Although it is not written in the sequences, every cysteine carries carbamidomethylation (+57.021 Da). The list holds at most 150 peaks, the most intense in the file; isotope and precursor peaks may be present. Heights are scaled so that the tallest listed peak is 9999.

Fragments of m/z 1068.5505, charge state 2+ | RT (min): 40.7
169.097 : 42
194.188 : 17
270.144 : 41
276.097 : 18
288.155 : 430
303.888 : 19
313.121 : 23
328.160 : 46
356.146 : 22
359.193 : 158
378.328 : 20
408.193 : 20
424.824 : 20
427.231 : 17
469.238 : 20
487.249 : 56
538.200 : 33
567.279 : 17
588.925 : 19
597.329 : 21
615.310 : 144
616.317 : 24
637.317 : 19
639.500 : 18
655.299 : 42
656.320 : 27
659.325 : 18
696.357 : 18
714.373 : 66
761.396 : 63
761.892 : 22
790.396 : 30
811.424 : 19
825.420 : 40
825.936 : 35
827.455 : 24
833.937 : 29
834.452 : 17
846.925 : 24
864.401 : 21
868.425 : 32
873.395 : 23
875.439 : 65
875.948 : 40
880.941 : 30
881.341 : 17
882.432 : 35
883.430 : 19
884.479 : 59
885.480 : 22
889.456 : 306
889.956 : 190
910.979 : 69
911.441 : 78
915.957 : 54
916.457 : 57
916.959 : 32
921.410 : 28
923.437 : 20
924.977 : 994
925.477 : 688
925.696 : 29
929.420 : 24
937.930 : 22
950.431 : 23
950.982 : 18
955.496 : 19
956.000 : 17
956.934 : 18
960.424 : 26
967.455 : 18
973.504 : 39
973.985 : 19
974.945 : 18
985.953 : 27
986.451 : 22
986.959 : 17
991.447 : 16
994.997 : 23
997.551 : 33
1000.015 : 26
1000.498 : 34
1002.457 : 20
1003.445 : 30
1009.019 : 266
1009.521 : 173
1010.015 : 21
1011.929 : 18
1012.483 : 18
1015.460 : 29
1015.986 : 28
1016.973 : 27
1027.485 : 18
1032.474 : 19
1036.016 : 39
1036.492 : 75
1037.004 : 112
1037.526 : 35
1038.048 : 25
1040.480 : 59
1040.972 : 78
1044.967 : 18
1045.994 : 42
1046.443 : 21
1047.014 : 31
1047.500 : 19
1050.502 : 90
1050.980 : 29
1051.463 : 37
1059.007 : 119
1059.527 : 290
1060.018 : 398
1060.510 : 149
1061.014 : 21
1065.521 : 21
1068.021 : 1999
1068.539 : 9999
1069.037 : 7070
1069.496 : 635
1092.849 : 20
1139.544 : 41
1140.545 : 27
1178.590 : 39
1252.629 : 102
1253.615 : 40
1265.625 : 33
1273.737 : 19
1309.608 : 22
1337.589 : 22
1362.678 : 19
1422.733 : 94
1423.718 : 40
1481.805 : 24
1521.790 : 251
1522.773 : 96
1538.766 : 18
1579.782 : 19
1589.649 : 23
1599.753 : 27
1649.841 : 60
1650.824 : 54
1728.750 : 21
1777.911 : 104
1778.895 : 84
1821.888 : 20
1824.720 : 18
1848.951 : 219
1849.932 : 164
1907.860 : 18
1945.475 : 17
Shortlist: {"PEEGLEARGEALGLVGAQAPAT": 0.99}
PTMs: none | Molecular formula: C91H150N26O33 | Theoretical neutral mass: 2135.0859 Da | Matched intensity: 20% | Measured neutral mass: 2135.086 Da | Residues the ladder does not order: P1-E2, G4-E6, A7-R8, G9-A11, G16-A17
Marked peaks:
int(AP) 169.097
y3-18 270.144
y3 288.155
int(GAQA) 328.160
b3 356.146
y4 359.193
y5-18 469.238
y5 487.249
y7 615.310
y7 iso1 616.317
b6 655.299
y8-18 696.357
y8 714.373
b15^2+ 761.396
b15^2+ iso1 761.892
b17^2+ 825.420
y9 827.455
b18-17^2+ 880.941
b8 882.432
b8 iso1 883.430
y10 884.479
y10 iso1 885.480
b18^2+ 889.456
b18^2+ iso1 889.956
b19-18^2+ 915.957
b19-18^2+ iso1 916.457
b19-18^2+ iso2 916.959
b19^2+ 924.977
b19^2+ iso1 925.477
y20^2+ 955.496
y20^2+ iso1 956.000
b20^2+ 973.504
y11 997.551
b21-18^2+ 1000.015
b21-17^2+ 1000.498
b21^2+ 1009.019
b21^2+ iso1 1009.521
b21^2+ iso2 1010.015
b10-18 1050.502
b10-17 1051.463
p-18^2+ 1059.527
b11 1139.544
b11 iso1 1140.545
b12 1252.629
b14 1422.733
y16 1481.805
b15 1521.790
b17 1649.841
b18 1777.911
b19 1848.951

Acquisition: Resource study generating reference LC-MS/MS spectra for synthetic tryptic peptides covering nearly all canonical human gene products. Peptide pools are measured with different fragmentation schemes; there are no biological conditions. Sample details: run type: standard. Fragmentation mode: HCD. Source: synthetic peptides.